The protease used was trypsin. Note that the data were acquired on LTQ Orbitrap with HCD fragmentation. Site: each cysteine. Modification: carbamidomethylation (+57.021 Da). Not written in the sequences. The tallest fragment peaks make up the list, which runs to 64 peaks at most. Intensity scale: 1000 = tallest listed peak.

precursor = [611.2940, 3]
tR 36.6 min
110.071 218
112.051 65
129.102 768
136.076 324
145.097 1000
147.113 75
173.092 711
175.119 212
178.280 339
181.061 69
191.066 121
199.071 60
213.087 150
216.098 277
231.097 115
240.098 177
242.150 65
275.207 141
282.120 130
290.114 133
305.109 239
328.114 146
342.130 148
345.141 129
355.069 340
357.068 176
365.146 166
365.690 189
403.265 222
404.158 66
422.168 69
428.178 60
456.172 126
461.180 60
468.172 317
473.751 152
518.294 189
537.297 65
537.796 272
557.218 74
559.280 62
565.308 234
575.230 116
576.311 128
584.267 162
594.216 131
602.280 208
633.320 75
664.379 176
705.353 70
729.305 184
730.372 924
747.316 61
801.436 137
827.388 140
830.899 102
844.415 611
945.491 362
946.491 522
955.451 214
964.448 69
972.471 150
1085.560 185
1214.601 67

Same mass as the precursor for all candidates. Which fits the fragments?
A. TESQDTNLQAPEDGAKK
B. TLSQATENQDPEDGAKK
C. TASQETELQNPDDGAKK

Result: C, TASQETELQNPDDGAKK. Matching b and y ions: 5 for A, 4 for B and 13 for C.

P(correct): 0.99
Fragment matches:
129.102 → y1-H2O
145.097 → a2
147.113 → y1
173.092 → b2
275.207 → y2
328.114 → int(PDD)
345.141 → int(SQE)
365.690 → y7++
403.265 → y4
456.172 → int(PDDGA)
518.294 → y5
584.267 → int(PDDGAK)
633.320 → y6
729.305 → b7-H2O
730.372 → y7
747.316 → b7
827.388 → y8-NH3
844.415 → y8
955.451 → y9-NH3
972.471 → y9
1085.560 → y10
1214.601 → y11